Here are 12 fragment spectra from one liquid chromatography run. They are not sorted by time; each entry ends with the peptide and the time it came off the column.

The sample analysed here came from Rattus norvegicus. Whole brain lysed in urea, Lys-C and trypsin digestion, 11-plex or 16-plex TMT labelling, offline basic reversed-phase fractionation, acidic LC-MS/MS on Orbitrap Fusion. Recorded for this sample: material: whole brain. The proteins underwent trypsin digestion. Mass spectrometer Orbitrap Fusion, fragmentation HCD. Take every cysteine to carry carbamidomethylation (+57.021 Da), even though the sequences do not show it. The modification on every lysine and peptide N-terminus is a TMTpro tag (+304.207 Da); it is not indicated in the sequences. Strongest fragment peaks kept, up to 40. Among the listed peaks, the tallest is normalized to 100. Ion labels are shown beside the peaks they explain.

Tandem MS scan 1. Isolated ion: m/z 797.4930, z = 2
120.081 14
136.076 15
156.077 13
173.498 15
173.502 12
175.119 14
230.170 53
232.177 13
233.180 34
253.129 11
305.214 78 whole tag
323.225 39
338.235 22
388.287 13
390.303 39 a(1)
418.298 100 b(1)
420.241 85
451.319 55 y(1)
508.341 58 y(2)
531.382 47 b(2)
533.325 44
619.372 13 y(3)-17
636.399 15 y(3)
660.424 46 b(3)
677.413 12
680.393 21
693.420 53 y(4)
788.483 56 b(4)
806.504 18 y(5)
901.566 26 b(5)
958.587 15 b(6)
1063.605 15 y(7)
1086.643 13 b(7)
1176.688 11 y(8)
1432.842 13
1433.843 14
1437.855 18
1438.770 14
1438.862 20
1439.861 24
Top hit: LIEQLGQGK (almost certain, 99%)
tR = 66.4 min

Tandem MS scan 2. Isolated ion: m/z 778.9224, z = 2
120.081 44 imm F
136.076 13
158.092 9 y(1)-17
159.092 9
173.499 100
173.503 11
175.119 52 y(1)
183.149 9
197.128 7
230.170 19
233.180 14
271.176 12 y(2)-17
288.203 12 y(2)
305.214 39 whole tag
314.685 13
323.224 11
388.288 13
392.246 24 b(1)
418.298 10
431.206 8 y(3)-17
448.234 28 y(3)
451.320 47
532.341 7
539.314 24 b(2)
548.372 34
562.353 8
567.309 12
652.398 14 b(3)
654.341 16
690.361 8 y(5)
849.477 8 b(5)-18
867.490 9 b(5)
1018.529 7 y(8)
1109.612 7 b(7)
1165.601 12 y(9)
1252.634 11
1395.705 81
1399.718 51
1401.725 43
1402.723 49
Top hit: SFLQSLECLR (almost certain, 99%)
tR = 92.5 min

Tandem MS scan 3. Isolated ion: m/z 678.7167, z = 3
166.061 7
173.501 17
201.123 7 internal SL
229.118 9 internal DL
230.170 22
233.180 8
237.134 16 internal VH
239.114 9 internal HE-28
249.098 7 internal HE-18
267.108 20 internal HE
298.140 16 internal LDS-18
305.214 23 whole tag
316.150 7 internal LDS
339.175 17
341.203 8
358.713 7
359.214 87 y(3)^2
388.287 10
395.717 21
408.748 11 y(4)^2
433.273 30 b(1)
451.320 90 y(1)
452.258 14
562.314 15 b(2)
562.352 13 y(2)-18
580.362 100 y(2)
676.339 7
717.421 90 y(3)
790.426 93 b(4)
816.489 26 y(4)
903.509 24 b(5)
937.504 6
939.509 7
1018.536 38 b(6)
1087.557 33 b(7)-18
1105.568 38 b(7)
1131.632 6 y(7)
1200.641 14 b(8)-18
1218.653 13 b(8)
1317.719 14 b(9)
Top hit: QEDLLDSLVHEK (almost certain, 99%)
tR = 85.6 min

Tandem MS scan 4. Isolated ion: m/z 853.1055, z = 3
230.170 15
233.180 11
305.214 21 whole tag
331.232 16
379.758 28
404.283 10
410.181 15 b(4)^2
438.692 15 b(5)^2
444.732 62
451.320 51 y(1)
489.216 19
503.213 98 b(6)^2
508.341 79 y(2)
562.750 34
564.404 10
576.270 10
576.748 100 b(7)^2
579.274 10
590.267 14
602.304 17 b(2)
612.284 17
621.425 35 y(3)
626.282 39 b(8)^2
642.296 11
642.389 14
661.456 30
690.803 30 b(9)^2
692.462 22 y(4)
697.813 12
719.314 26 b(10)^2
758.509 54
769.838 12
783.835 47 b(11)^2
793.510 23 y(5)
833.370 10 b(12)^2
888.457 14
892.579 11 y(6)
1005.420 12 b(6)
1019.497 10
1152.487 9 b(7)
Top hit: CHGCGEFVEGEVVTALGK (almost certain, 99%)
Likely interfering peptide: HTVMDMCSQVFCPPLK (3+, m/z 853.43): 564.404 -> y(2) | 642.389 -> b(3) | 661.456 -> y(3) | 758.509 -> y(4) | 888.457 -> b(5) | 1019.497 -> b(6)
tR = 81.1 min

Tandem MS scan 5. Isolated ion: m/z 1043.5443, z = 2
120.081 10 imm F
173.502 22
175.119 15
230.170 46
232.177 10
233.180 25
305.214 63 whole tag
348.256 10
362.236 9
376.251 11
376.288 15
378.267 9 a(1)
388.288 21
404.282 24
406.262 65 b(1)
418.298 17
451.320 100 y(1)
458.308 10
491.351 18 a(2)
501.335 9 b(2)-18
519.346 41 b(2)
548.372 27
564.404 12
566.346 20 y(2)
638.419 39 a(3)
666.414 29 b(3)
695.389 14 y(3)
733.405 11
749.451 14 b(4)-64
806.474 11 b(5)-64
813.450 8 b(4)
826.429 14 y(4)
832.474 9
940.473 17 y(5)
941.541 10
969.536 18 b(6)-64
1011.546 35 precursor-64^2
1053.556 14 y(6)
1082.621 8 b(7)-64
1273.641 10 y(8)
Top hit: TIFM[+15.9949]GYLNMEDK (almost certain, 99%)
tR = 89.6 min

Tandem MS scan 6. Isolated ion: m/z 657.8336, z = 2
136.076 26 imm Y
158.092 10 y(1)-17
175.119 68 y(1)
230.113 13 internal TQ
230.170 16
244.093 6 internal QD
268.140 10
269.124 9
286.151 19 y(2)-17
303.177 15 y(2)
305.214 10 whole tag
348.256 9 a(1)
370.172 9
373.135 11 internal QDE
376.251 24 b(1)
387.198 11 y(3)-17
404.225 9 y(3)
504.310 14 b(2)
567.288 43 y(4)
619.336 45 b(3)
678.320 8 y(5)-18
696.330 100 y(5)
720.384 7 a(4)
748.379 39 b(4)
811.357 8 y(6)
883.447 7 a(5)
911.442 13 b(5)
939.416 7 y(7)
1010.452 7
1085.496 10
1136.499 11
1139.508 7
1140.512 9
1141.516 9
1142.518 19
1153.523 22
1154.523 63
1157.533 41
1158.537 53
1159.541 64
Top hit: AQDEYTQR (almost certain, 99%)
tR = 13.0 min

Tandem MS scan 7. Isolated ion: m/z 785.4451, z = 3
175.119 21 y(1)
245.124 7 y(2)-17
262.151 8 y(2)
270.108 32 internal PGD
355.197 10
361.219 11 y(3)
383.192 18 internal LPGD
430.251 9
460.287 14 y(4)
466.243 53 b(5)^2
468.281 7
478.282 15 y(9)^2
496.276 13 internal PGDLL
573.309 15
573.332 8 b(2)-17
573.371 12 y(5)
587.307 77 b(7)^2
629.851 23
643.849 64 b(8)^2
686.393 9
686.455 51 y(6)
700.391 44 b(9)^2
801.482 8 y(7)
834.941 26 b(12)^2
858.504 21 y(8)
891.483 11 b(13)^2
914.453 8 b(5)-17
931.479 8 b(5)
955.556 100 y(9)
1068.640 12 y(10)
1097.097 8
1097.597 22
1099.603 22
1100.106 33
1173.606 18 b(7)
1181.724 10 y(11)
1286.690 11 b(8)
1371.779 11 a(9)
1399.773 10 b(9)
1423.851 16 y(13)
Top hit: ERPEDLELLPGDLLVVSR (almost certain, 99%)
tR = 93.3 min

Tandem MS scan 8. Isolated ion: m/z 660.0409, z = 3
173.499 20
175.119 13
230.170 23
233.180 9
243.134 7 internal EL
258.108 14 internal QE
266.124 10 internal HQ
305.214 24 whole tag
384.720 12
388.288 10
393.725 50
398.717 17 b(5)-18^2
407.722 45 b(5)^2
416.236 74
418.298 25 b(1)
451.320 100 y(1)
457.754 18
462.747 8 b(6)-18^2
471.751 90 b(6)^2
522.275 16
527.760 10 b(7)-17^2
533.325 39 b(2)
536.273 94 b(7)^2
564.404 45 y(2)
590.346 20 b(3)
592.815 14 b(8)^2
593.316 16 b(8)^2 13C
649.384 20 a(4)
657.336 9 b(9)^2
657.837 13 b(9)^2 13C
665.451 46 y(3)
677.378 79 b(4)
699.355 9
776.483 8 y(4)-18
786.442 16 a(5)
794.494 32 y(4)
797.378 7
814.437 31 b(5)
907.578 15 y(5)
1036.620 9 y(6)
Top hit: LDGSHQELETLK (almost certain, 99%)
tR = 49.7 min

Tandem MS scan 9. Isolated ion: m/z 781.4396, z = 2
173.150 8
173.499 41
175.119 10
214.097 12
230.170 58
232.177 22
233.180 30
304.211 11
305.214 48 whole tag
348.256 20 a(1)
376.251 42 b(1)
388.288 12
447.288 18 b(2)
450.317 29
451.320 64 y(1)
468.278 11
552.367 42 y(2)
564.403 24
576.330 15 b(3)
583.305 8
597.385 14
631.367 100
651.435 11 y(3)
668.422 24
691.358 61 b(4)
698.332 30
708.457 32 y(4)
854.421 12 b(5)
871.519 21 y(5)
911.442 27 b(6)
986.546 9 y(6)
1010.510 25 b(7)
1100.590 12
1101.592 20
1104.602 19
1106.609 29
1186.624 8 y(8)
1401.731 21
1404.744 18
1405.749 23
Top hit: AAEDYGVTK (almost certain, 99%)
tR = 32.5 min

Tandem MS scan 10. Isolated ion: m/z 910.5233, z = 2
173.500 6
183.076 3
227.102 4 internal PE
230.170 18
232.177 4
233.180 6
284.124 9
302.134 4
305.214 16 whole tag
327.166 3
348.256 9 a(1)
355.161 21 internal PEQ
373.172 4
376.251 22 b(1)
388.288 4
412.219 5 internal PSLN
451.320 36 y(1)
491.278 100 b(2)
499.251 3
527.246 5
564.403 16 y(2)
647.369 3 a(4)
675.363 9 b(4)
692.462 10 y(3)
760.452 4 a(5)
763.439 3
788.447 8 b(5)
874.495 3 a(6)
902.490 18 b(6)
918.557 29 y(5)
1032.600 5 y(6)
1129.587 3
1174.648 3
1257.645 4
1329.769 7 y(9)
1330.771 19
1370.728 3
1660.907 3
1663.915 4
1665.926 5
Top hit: ADPSLNPEQLK (almost certain, 99%)
tR = 57.5 min

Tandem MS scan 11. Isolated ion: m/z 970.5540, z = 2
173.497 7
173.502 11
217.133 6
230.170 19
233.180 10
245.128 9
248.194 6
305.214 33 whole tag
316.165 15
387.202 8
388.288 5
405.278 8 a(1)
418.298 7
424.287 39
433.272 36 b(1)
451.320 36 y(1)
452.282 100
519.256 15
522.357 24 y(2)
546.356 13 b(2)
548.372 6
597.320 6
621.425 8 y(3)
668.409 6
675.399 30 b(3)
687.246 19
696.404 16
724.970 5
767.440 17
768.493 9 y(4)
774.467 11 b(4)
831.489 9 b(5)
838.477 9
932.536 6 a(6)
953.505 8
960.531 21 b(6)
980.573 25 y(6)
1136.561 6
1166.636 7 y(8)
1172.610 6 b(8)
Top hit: QLEVGEPDFVAK (almost certain, 99%)
tR = 72.5 min

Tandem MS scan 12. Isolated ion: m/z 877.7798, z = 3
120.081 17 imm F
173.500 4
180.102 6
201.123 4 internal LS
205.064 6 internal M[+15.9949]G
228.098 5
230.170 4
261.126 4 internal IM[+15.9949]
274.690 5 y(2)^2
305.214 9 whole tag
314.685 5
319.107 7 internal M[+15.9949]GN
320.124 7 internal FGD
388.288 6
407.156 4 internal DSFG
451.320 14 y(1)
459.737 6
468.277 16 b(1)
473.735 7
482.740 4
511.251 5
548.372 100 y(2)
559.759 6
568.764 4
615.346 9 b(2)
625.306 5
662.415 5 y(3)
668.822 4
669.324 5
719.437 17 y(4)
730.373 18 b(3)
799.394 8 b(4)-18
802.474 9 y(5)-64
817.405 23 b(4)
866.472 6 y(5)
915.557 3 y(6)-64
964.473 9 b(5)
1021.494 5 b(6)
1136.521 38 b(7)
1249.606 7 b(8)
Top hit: YFDSFGDLSSASAIM[+15.9949]GNPK (almost certain, 99%)
tR = 89.6 min